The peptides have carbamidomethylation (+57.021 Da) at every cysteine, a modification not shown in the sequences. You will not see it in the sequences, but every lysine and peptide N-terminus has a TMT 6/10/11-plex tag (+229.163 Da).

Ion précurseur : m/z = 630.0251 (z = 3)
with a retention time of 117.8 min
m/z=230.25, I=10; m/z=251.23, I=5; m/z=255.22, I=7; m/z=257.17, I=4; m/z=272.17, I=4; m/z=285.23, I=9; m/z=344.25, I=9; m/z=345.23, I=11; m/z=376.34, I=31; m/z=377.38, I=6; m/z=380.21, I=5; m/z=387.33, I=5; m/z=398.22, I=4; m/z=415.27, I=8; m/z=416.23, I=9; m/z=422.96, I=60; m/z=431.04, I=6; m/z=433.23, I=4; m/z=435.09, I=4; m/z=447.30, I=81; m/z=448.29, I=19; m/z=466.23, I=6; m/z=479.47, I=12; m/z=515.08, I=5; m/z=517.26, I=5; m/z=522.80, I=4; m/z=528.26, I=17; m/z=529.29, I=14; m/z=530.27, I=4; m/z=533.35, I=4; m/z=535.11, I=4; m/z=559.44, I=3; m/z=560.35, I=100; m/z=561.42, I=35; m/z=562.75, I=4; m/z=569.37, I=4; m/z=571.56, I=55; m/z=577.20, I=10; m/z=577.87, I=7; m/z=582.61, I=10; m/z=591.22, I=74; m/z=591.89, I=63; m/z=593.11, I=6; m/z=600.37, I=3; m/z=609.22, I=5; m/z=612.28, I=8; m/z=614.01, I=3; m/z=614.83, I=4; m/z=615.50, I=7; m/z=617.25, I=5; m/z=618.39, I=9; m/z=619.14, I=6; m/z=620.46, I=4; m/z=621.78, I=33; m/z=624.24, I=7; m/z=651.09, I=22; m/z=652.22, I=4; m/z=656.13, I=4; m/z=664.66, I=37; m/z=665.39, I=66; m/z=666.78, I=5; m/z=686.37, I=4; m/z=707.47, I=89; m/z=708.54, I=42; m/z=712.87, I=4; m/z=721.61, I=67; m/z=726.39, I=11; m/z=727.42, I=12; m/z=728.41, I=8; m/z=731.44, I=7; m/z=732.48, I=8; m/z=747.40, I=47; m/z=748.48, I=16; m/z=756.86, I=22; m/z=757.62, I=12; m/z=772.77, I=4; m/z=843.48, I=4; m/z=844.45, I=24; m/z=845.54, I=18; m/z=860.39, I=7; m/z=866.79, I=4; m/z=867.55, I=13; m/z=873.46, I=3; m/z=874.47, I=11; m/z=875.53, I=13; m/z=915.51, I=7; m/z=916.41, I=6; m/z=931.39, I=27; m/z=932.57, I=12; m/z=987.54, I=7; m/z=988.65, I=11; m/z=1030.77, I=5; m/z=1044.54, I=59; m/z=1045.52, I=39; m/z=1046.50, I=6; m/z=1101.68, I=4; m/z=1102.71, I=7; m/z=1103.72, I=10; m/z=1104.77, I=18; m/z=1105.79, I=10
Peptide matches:
#1 DATN(+0.98)DLALHFLAK, 95%
Modified residues: deamidation on N4 | Share of listed intensity explained: 60% | From protein: T-complex protein 1 subunit delta (PAPYR_8727, A0ABQ8UA52) | Protein positions: 287-299 | Neutral mass: 1887.053 Da | Order not shown by the fragments: N4-D5
Explained peaks:
560.35 → y3
707.47 → y4
447.30 → y2
591.22 → b9²⁺
721.61 → b11²⁺
422.96 → y5²⁺
1044.54 → b8
571.56 → y8²⁺
747.40 → b5
708.54 → y4+i
1045.52 → b8+i
664.66 → b10²⁺
561.42 → y3+i
376.34 → y1
931.39 → b7
844.45 → y5
756.86 → b12²⁺
448.29 → y2+i
748.48 → b5+i
932.57 → b7+i
479.47 → y6²⁺
345.23 → b1
416.23 → b2
860.39 → b6
377.38 → y1+i
517.26 → b3
686.37 → y10²⁺
398.22 → b2-H2O

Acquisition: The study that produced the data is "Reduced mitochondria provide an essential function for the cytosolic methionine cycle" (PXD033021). organism=Paratrimastix pyriformis. The sample: material: cells; tmt channels: differential centrifugation subcellular fractions (LOPIT). Peptides were produced with trypsin as the protease. The mass spectrometer used was Orbitrap Fusion, with CID as the fragmentation method. Fragment m/z values are accurate only to about 0.5.